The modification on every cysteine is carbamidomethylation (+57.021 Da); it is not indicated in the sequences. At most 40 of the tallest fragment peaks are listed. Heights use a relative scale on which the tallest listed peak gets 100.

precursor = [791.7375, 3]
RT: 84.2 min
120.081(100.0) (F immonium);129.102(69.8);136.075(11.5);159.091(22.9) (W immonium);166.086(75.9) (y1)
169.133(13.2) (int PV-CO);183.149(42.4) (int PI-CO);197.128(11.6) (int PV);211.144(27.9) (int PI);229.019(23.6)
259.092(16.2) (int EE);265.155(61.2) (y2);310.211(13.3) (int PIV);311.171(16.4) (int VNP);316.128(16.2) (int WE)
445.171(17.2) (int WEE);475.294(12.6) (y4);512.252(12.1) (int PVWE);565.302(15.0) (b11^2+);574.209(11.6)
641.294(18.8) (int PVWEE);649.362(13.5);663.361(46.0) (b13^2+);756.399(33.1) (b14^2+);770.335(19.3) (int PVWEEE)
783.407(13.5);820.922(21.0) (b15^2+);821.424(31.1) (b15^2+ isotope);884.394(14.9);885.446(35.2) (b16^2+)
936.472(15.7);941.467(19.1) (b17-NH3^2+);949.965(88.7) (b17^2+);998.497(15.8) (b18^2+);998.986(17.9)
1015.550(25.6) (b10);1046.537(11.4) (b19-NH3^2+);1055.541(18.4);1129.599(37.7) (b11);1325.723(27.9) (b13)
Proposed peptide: KTKTSQGNAVNPVWEEEPIVF
Confidence in the match: very high, 99%
Lower-ranked matches: none
PTMs: none
Molecular formula: C107H165N27O34
Error: -4.4 ppm
Bonds covered: 10 of 20
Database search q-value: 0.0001
Taxon: Homo sapiens
Residues whose order the peaks leave open: K1-V10, P12-V13

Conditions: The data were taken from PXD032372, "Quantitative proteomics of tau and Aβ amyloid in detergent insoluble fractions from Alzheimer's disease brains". The sample analysed here came from Homo sapiens. Conditions of this sample: material: frontal cortex; clinical group: Alzheimer's disease. The proteins had been digested by Lys-N. Acquisition details: instrument Orbitrap Eclipse, fragmentation HCD.